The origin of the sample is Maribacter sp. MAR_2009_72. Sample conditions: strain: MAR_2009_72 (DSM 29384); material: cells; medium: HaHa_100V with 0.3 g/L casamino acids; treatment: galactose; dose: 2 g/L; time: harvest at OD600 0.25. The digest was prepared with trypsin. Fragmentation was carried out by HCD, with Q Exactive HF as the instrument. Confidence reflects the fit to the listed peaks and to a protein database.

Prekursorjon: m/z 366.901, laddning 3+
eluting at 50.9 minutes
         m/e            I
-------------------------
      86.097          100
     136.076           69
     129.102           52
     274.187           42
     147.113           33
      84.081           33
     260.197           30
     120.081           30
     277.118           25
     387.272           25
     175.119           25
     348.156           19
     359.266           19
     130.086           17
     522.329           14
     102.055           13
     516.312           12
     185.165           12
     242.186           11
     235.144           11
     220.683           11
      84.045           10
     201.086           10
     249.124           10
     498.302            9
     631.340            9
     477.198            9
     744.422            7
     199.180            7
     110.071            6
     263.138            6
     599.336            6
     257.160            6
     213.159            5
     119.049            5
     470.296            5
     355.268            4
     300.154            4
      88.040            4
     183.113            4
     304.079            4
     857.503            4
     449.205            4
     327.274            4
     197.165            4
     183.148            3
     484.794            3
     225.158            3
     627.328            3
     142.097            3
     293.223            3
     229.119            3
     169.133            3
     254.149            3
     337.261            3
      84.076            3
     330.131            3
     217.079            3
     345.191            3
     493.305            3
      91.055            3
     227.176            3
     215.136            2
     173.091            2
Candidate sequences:
* LKLIDEIVR [99%]
Molecular formula: C50H91N13O14 | Calculated monoisotopic mass: 1097.6808 Da | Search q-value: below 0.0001 | Measured neutral mass: 1097.681 Da | Stretches of unproven order: none
Peak assignments: y1 175.12; y2 274.19; y3 387.27; y4 516.31; y5 631.34; y6 744.42; y7 857.50; y8++ 493.31; b2 242.19; b3 355.27; y2-NH3 257.16; y4-H2O 498.30; y8-NH3++ 484.79; b2-NH3 225.16; b3-H2O 337.26; b3-H2O++ 169.13; a3 327.27; internal KLID 470.30; immonium E-H2O 84.05; immonium K-NH3 84.08; immonium L/I 86.10; immonium D 88.04; immonium E 102.06